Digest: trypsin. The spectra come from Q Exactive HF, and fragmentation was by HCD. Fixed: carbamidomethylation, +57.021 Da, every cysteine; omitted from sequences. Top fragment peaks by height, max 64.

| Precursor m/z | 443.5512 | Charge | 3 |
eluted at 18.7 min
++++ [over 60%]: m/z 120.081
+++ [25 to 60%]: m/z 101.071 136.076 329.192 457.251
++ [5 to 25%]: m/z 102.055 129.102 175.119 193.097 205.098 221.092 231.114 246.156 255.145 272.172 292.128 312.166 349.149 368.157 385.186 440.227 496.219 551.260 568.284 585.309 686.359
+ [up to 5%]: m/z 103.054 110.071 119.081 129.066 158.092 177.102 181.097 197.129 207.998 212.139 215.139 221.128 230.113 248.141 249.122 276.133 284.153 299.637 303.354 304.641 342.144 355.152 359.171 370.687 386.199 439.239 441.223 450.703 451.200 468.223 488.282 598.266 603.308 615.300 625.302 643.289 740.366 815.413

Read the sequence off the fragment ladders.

The precursor m/z of 443.5512 at charge 3+ translates to a neutral mass of 1327.632 Da.

From a start of water plus a proton (19.018), the y ions read from the C-terminal end:
y1 175.119: +156.101 = R
y2 272.172: +97.053 = P
y3 329.192: +57.020 = G
y4 457.251: +128.059 = Q
y5 585.309: +128.058 = Q
y6 686.359: +101.050 = T
Delta mass, final y ion to intact peptide (MH+): 642.28 = a gap (residues unknown)

b series, reading in from the N-terminus, initial value a proton (1.007):
b2 205.098: +204.091 = maybe F + G; order not shown
b3 368.157: +163.059 = Y
b4 496.219: +128.062 = Q
b5 643.289: +147.070 = F

What the steps support is <gap 204.091>YQFTQQGPR; they leave the rest open.

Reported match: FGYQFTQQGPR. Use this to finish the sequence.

204.091: FG, 204.090 by calculation
Calculated mass 1327.631 Da; observed 1327.632 Da.

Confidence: 0.99
Marked peaks:
imm F	120.08
imm Y	136.08
y4	457.25
y3	329.19
imm Q	101.07
y5	585.31
y5-NH3	568.28
y1	175.12
int YQ	292.13
b4	496.22
int GY-CO	193.10
y4-NH3	440.23
b3	368.16
int GYQ	349.15
y6	686.36
b2	205.10
y2	272.17
y2-NH3	255.15
int GY	221.09
int FT-H2O	231.11
y3-NH3	312.17
a2	177.10
int QF	276.13
y4-H2O	439.24
y1-NH3	158.09
a4	468.22
int TQ	230.11
b5	643.29
int FT	249.12
int FT-CO	221.13
y7-H2O	815.41
int QF-CO	248.14